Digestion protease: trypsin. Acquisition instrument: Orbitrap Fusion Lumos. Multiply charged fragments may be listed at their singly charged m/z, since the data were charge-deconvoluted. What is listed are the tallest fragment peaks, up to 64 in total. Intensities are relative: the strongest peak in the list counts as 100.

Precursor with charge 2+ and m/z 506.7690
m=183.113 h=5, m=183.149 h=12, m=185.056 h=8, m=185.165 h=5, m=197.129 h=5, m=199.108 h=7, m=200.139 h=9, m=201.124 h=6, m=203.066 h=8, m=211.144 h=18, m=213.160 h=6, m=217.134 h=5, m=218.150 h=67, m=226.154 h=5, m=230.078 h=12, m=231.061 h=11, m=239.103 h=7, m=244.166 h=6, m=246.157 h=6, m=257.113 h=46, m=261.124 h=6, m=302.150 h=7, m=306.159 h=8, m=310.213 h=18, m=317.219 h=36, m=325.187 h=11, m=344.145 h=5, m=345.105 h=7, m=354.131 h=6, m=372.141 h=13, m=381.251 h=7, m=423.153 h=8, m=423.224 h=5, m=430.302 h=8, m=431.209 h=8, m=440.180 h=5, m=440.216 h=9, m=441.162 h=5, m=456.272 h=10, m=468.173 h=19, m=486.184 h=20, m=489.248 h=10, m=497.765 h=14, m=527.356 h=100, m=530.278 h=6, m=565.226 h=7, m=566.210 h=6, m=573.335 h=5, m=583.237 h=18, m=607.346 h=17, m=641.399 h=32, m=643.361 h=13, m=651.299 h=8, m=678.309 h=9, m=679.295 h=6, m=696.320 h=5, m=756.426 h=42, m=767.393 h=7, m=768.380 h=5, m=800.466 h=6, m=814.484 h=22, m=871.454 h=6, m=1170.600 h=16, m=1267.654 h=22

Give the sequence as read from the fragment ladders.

With a charge of 2+, the precursor at m/z 506.7690 amounts to 1011.523 Da as a neutral molecule.

Stepping through the y ions from the C-terminus, beginning from water plus a proton (19.018):
y2 218.150: +199.132 = tentatively A + K, order unknown
y3 317.219: +99.069 = V
y4 430.302: +113.083 = L/I
y5 527.356: +97.054 = P
y6 641.399: +114.043 = N
y7 756.426: +115.027 = D
y8 871.454: +115.028 = D
Remainder from the last y ion to MH+: 141.08 = L/I with the terminal +27.99

b-ion series, N-terminus onward, starting at 1.007 (a proton):
b2 257.113: +256.106 = a gap consistent with Q + Q
b3 372.141: +115.028 = D
b4 486.184: +114.043 = N
b5 583.237: +97.053 = P
b6 696.320: +113.083 = L/I
Beyond the last b ion, up to the whole peptide (MH+, less water): 298.20 = an open gap

So far the sequence reads (fo)-LDDNPLV<gap 199.132>, with masses in place of the unread parts. Each L may be isoleucine.

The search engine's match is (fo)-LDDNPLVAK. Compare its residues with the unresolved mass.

199.132 Da is AK, whose residues add up to 199.132.
Calculated mass 1011.524 Da; observed 1011.523 Da.

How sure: 85%
Peaks accounted for: 183.149: internal-PL-CO, 185.165: internal-LV-CO, 200.139: y2-H2O, 201.124: y2-NH3, 203.066: internal-DD-CO, 211.144: internal-PL, 213.160: internal-LV, 218.150: y2, 230.078: internal-DN, 231.061: internal-DD, 239.103: b2-H2O, 257.113: b2, 310.213: internal-PLV, 317.219: y3, 325.187: internal-NPL, 344.145: a3, 345.105: internal-DDN, 354.131: b3-H2O, 372.141: b3, 381.251: internal-PLVA, 430.302: y4, 440.216: internal-DNPL, 468.173: b4-H2O, 486.184: b4, 497.765: parent-H2O^2, 527.356: y5, 565.226: b5-H2O, 566.210: b5-NH3, 583.237: b5, 641.399: y6, 678.309: b6-H2O, 679.295: b6-NH3, 696.320: b6, 756.426: y7, 871.454: y8